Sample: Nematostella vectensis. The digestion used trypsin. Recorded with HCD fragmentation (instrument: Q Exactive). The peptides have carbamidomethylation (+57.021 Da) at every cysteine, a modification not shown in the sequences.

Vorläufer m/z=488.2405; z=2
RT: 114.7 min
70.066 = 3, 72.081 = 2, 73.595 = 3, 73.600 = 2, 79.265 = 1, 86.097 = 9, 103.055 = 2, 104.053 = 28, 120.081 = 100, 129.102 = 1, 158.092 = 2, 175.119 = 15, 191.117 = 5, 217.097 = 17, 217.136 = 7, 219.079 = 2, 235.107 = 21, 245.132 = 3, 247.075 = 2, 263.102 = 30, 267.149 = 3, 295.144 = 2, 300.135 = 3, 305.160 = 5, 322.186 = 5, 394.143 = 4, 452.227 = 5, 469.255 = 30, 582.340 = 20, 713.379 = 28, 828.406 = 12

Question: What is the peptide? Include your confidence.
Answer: FDMIFFR
Estimated probability: 0.99
Alternative assignments: nothing close

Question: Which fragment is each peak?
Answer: immonium L/I = 86.10; immonium M = 104.05; immonium F = 120.08; y1-17 = 158.09; y1 = 175.12; internal MI-28 = 217.14; internal DM-28 = 219.08; a2 = 235.11; internal MI = 245.13; internal DM = 247.08; b2 = 263.10; internal FF-28 = 267.15; internal FF = 295.14; y2-17 = 305.16; y2 = 322.19; b3 = 394.14; y3-17 = 452.23; y3 = 469.26; y4 = 582.34; y5 = 713.38; y6 = 828.41